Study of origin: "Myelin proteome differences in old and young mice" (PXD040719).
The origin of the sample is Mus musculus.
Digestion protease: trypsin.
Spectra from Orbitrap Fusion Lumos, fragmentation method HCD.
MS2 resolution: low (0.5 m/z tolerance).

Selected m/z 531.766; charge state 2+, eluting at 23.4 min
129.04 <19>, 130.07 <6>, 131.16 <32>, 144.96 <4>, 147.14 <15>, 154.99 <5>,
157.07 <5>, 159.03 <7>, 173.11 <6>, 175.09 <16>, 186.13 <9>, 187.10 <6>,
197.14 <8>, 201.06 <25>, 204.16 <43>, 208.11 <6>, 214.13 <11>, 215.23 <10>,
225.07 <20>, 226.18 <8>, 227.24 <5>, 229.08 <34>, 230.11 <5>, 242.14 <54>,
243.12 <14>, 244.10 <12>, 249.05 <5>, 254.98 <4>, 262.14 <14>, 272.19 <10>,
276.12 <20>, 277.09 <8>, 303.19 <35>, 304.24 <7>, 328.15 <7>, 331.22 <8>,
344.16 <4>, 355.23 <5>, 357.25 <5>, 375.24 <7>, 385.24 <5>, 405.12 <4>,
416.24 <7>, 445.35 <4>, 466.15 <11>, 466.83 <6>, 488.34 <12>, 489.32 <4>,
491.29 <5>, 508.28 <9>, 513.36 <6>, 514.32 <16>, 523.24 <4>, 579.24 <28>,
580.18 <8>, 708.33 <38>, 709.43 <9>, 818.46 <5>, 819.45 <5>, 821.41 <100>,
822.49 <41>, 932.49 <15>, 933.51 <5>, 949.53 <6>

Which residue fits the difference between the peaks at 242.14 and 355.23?
The distance between the peaks is 113.09, which fits the residue mass of leucine or isoleucine (L/I), 113.08.

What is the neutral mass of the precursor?
M = (m/z − 1.00728) × 2 = 1061.517 Da.

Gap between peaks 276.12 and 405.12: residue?
The two peaks differ by 129.00; this matches glutamate (E), residue mass 129.04.

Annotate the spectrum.
y1 +R (175.09); y2 +T (276.12); y3 +E (405.12); y4 +C (508.28); y5 +A (579.24); y6 +E (708.33); y7 +L (821.41); y8 +Q (949.53); b2 +LQ (242.14); b3 +L (355.23); y1-H2O (157.07); y8-NH3 (932.49); b2-NH3 (225.07); a2 (214.13); y5 isotope (580.18); y6 isotope (709.43); y7 isotope (822.49); y8-NH3 isotope (933.51)

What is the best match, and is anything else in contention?
LQLEACETR 99%